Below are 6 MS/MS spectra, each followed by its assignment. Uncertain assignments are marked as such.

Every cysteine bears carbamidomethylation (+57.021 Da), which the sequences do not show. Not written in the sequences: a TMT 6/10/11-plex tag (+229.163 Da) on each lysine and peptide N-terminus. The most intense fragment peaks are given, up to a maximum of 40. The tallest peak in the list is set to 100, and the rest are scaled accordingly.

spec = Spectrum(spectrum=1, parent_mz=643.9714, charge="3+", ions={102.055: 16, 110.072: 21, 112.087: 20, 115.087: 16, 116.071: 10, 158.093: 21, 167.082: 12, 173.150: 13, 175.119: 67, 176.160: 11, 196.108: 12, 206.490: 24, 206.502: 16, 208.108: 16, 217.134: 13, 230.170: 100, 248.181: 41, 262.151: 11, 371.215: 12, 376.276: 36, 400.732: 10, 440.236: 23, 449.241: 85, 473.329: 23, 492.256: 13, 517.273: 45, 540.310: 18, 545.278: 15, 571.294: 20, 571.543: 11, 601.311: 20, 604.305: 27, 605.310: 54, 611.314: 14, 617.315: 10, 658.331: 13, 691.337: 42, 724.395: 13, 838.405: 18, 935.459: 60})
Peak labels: 175.119 y1+ +R, 262.151 y2+ +S, 517.273 y5+ +PAS, 604.305 y6+ +S, 691.337 y7+ +S, 838.405 y8+ +F, 935.459 y9+ +P, 371.215 b5++, 158.093 y1-NH3+, 540.310 b3-NH3+, 724.395 b5-NH3+, 449.241 b7-H3PO4++, 658.331 b11-H3PO4++, 611.314 precursor-H3PO4+++, 112.087 R-NH3 immonium, 230.170 whole tag
First choice: RNGPSSS(+79.97)PFSSPASSR (likely, 80%); or RNGPSS(+79.97)SPFSSPASSR (long shot, 15%)
The site of the modification is ambiguous.

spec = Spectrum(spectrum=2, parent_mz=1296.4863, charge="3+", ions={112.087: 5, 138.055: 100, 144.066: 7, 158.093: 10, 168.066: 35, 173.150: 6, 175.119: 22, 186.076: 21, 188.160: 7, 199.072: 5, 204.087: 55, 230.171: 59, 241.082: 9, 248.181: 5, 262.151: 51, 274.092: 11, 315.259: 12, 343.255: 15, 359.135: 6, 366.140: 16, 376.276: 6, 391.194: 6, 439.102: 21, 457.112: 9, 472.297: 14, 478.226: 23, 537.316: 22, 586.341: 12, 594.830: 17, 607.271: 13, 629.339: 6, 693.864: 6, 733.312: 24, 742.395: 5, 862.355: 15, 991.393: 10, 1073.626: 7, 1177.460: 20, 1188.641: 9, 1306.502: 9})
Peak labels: none
First choice: no confident match

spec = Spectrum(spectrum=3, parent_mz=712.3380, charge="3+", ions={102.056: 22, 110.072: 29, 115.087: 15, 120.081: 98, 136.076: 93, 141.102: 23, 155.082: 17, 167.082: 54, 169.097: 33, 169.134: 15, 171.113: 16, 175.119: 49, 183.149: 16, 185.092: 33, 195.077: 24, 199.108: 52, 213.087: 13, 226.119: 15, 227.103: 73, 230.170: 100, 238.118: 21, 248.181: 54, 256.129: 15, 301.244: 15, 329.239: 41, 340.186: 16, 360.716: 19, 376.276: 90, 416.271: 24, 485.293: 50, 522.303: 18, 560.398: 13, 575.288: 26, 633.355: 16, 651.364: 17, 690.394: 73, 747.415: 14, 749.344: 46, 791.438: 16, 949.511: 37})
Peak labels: 175.119 y1+ +R, 522.303 y4+ +SIF, 690.394 y6+ +PA, 791.438 y7+ +T, 949.511 y9+ +GT, 329.239 b1+ +V, 416.271 b2+ +S, 485.293 b3-H3PO4+, 749.344 b5-H3PO4+, 301.244 a1+, 238.118 PAS-H2O internal, 256.129 PAS internal, 340.186 PEL internal, 102.056 E immonium, 120.081 F immonium, 230.170 whole tag
First choice: VSS(+79.97)PS(+79.97)PELGTTPASIFR (near certain, 98%)
Source protein: GAS2-like protein 1 (GAS2L1, Q99501)
Species: Homo sapiens

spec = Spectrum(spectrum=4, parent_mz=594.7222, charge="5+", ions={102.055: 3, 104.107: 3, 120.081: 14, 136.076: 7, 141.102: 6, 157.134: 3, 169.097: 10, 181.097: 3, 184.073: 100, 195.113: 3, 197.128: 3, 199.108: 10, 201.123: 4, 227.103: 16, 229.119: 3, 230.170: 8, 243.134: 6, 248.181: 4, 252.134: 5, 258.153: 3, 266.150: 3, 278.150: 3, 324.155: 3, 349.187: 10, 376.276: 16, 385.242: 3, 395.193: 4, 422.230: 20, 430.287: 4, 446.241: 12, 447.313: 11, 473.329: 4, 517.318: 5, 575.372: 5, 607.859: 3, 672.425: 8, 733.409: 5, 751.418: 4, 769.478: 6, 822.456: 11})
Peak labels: none
First choice: not identified

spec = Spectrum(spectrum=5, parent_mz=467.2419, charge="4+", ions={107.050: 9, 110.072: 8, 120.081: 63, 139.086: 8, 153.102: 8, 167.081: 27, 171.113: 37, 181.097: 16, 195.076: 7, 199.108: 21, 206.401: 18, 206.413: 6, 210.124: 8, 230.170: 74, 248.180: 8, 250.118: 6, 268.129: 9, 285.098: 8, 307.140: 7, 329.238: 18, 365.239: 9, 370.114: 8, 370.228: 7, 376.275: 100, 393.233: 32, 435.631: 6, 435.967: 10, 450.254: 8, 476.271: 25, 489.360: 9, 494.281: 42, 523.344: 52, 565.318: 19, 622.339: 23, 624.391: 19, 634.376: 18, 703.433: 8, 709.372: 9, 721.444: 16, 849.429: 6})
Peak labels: 376.275 y1+ +K, 523.344 y2+ +F, 624.391 y3+ +T, 721.444 y4+ +P, 393.233 b1+ +Y, 494.281 b2+ +T, 565.318 b3+ +A, 622.339 b4+ +G, 709.372 b5+ +S, 703.433 y4-H2O+, 476.271 b2-H2O+, 849.429 b7-H3PO4+, 365.239 a1+, 171.113 PT-CO internal, 181.097 PT-H2O internal, 199.108 PT internal, 120.081 F immonium, 230.170 whole tag
First choice: YTAGSAS(+79.97)PTPTFK (likely, 70%); or YTAGSASPT(+79.97)PTFK (long shot, 25%)
The site of the modification is ambiguous.
Source protein: Bridge-like lipid transfer protein family member 1 (BLTP1, Q2LD37)
Species: Homo sapiens

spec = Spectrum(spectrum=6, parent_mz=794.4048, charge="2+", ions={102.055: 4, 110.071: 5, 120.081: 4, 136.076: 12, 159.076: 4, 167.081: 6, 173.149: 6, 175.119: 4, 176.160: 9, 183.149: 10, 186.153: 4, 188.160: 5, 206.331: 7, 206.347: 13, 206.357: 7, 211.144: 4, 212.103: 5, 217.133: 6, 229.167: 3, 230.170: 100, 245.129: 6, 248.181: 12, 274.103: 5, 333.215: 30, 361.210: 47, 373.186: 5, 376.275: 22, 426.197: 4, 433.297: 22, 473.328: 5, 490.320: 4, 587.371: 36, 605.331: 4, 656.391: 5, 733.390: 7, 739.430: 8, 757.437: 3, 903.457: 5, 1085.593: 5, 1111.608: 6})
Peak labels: 376.275 y1+ +K, 433.297 y2+ +G, 490.320 y3+ +G, 587.371 y4+ +P, 361.210 b1+ +M, 605.331 b3+ +PF, 733.390 b4+ +Q, 656.391 y5-H3PO4+, 757.437 y6-H3PO4+, 903.457 b6-H3PO4+, 333.215 a1+, 212.103 PGG internal, 217.133 PF-CO internal, 245.129 PF internal, 373.186 PFQ internal, 120.081 F immonium, 230.170 whole tag
First choice: MPFQTS(+79.97)PGGK (very likely, 95%)
Source protein: Methyl-CpG-binding protein 2 (MECP2, P51608)
Species: Homo sapiens

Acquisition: The origin of the sample is Homo sapiens. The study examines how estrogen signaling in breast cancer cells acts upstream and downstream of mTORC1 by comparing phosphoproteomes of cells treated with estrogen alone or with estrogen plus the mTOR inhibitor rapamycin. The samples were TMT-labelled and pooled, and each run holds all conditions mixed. Spectra were acquired on Q Exactive.